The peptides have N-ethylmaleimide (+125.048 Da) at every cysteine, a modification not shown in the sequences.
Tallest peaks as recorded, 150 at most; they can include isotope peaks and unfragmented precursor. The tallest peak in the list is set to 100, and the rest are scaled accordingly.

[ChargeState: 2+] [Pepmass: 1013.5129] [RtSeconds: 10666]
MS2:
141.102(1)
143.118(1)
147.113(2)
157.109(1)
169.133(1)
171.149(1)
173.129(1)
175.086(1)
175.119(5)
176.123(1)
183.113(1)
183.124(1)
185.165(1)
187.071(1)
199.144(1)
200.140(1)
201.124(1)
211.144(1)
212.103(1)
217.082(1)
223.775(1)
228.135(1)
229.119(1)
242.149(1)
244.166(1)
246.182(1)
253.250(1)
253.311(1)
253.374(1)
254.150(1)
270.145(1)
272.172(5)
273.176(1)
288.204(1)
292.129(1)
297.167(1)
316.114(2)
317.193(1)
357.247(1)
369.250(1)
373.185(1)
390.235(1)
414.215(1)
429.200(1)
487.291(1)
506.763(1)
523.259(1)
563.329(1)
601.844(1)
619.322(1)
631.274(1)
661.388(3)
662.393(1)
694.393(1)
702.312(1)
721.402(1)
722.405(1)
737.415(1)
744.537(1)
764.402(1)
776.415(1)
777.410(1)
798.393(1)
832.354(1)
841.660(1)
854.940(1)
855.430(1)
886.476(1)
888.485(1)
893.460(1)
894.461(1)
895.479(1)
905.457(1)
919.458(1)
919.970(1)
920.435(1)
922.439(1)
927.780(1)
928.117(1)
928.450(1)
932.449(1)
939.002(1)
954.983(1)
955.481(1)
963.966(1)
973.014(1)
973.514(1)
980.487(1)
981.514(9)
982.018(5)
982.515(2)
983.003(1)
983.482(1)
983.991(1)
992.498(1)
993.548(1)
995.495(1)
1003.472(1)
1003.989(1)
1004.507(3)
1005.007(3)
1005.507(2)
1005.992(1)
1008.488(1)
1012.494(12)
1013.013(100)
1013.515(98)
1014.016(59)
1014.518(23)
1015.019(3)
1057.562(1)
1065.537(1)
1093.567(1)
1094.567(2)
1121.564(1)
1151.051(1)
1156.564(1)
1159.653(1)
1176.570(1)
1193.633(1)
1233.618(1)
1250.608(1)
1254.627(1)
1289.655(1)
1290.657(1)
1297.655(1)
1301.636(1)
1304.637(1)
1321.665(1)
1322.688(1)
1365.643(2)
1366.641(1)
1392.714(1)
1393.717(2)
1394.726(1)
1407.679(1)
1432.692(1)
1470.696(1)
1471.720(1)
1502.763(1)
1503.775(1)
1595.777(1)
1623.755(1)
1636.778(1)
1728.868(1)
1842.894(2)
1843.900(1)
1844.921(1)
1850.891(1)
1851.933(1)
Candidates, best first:
1. RTDVFM[+15.9949]ELLEN[+0.9840]GTIGSVK (0.99)
Mods: oxidation on M6 and deamidation on N11 | Matched intensity: 54% | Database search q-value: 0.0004 | Order taken from the database: R1-D3, V4-F5, M6-L8, G12-I14, G15-S16
Annotated peaks:
y1 +K 147.11
y2 +V 246.18
y4 +GS 390.24
y7 +GTI 661.39
y8 +N[+0.9840] 776.42
y9 +E 905.46
b3 +RTD 373.19
b5 +VF 619.32
b8 +M[+15.9949]EL 1008.49
b9 +L 1121.56
b10 +E 1250.61
b11 +N[+0.9840] 1365.64
b14 +GTI 1636.78
b9-CH4SO 1057.56
b11-CH4SO 1301.64
a8 980.49
a9 1093.57
precursor-CH4SO^2 981.51
precursor-H2O^2 1004.51
precursor^2 1013.52
y7 iso1 662.39
precursor-CH4SO^2 iso1 982.02
precursor-CH4SO^2 iso2 982.52
precursor-H2O^2 iso1 1005.01
precursor-H2O^2 iso2 1005.51
precursor^2 iso1 1014.02
precursor^2 iso2 1014.52
precursor^2 iso3 1015.02
b11 iso1 1366.64

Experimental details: Organism of origin: Drosophila melanogaster. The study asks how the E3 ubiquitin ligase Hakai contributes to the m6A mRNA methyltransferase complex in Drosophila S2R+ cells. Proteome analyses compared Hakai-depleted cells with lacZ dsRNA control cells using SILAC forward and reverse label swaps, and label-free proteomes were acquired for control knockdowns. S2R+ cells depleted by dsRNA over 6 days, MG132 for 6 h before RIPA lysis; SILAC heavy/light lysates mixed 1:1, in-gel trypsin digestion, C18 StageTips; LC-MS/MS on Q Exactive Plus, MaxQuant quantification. Experimental condition: strain: S2R+; material: cells; genotype: control knockdown (lacZ dsRNA). Digestion: trypsin. These are HCD spectra acquired on Q Exactive Plus.